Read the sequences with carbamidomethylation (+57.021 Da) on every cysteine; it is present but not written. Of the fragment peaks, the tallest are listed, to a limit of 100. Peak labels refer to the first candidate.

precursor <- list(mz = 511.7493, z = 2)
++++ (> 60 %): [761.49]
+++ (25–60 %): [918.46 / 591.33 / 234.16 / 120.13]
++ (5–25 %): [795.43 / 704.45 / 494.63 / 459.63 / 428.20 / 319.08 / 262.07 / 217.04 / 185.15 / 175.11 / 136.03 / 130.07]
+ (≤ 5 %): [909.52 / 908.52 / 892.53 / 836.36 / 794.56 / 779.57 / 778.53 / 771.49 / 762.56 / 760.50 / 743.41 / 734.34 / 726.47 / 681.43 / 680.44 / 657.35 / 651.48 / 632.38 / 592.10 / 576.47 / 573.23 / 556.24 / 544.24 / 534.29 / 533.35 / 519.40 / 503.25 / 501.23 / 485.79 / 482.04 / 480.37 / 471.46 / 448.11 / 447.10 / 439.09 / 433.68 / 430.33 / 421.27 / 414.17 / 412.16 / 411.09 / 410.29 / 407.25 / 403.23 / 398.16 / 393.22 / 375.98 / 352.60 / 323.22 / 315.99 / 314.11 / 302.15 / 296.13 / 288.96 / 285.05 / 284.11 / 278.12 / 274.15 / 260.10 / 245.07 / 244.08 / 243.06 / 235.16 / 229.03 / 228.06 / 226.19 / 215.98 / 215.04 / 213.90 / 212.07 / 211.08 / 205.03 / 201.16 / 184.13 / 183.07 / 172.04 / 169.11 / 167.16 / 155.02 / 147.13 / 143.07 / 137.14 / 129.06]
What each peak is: 185.15: y1; 428.20: y3; 591.33: y4; 704.45: y5; 761.49: y6; 908.52: y7; 262.07: b2; 319.08: b3; 573.23: y4-H2O; 743.41: y6-H2O; 245.07: b2-NH3; 302.15: b3-NH3; 234.16: a2; 120.13: Imm-F; 136.03: Imm-Y; 762.56: y6 13C
Rank 1: NFGLYNER[+10.0083], firm, 99%
Elemental formula: C39[13C]6H65N9[15N]4O14 | Calculated mass: 1021.4857 Da | Precursor error: -1.6 ppm | Explained intensity: 57% | Bonds covered: 6 of 7 | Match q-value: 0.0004 | Organism: Homo sapiens | Precursor neutral mass: 1021.484 Da | Stretches of unproven order: N6-E7

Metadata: Source organism: Homo sapiens. The sample: strain: HEK293 Flp-In T-REx; material: whole cell lysate; medium: SILAC DMEM high glucose with 10% dialyzed FBS; time: 72 h after siRNA transfection; silac mix: TRABD siRNA versus non-targeting siRNA. The digesting enzyme was trypsin. Fragmentation by HCD; spectra measured on Orbitrap Ascend. Low-resolution MS/MS; allow 0.5 m/z on fragment masses.